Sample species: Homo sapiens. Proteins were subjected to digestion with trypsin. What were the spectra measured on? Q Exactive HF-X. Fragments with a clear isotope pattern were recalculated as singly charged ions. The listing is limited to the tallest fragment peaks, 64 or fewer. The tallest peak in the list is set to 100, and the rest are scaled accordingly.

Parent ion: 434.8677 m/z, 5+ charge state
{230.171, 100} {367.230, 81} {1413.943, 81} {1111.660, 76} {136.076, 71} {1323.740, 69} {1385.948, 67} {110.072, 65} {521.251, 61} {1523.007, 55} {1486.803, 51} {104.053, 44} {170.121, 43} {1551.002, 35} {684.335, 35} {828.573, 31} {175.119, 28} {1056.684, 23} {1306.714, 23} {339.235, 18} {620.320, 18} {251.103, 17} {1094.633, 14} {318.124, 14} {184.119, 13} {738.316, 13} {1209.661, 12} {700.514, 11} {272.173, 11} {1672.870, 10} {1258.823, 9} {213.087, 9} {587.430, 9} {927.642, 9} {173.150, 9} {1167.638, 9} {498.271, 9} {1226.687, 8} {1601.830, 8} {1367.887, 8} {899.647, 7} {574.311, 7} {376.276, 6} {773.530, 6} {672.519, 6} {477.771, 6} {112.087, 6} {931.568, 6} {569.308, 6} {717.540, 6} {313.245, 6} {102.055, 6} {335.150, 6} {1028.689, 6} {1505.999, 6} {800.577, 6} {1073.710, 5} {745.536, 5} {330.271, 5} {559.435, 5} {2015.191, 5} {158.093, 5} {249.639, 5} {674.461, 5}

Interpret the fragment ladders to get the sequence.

Neutral precursor mass: 2169.302 Da, from m/z 434.8677 at charge 5+.

The y ladder begins at 19.018 (water plus a proton) and is read from the C-terminus:
y1 175.119: +156.101 = R
y2 335.150: +160.031 = C(+57.02)
y4 521.251: +186.101 = a gap that fits S + V (order open)
y5 620.320: +99.069 = V
Last y ion to whole peptide (MH+): 1549.99 = a gap of unknown composition

Take a proton (1.007) as the start and read the b series from the N-terminus:
b1 587.430: +586.423 = K(+229.16) with the terminal +229.16
b2 700.514: +113.084 = L/I
b3 828.573: +128.059 = Q
b4 927.642: +99.069 = V
b5 1056.684: +129.042 = E
b6 1413.943: +357.259 = K(+229.16)
b7 1551.002: +137.059 = H

Result: (tmt)-K(tmt)LQVEK(tmt)HV[186.101]C(cam)R, incomplete where a mass is shown. Mass does not tell L from I, so L stands for either.

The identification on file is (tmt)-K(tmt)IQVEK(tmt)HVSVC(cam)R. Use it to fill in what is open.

The gap of 186.101 is SV, calculated 186.100.
The whole peptide comes to 2169.302 Da, against 2169.302 measured.

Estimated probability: 0.99
Assignments: 102.055: imm(E), 110.072: imm(H), 112.087: imm(R-NH3), 158.093: y1-NH3, 175.119: y1, 230.171: whole tag, 318.124: y2-NH3, 335.150: y2, 521.251: y4, 559.435: a1, 587.430: b1, 620.320: y5, 672.519: a2, 700.514: b2, 800.577: a3, 828.573: b3, 899.647: a4, 927.642: b4, 1028.689: a5, 1056.684: b5, 1385.948: a6, 1413.943: b6, 1523.007: a7, 1551.002: b7